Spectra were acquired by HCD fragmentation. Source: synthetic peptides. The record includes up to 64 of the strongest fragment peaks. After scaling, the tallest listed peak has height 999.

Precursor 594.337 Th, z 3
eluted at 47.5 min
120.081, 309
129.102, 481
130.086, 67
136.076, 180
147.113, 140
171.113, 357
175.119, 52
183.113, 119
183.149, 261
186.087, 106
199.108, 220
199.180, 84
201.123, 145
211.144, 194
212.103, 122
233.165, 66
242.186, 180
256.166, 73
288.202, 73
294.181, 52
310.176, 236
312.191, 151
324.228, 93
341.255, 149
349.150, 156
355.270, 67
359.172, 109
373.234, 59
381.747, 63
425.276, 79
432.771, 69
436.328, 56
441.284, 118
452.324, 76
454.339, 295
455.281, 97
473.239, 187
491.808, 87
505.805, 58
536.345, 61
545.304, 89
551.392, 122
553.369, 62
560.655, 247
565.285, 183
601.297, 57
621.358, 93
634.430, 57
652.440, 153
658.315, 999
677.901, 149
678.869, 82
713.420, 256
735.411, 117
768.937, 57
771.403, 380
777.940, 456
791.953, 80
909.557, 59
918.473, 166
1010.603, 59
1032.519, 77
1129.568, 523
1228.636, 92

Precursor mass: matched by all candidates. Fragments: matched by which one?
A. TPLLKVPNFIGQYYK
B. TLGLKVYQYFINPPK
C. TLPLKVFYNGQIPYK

Answer: A
Ion types: b and y; matched: 21 for A, 2 for B and 11 for C.

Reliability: 99%
What each peak is:
ion	m/z
y1	147.113
y2	310.176
y3	473.239
y4	601.297
y5	658.315
y6	771.403
y7	918.473
y8	1032.519
y9	1129.568
y9 2+	565.285
y10	1228.636
y11 2+	678.869
y12 2+	735.411
y13 2+	791.953
y14 3+	560.655
b2	199.108
b3	312.191
b4	425.276
b5	553.369
b6	652.440
b9	1010.603
b9 2+	505.805
y1-H2O	129.102
y1-NH3	130.086
b3-H2O	294.181
b5-NH3	536.345
b6-H2O	634.430
a2	171.113
int PL-CO	183.149
int GQ	186.087
int PL	211.144
int PN	212.103
int LK	242.186
int PLL	324.228
int LKV	341.255
int GQY	349.150
int LLK	355.270
int PNF	359.172
int PLLK	452.324
int LLKV	454.339
int PLLKV	551.392
immonium F	120.081
immonium Y	136.076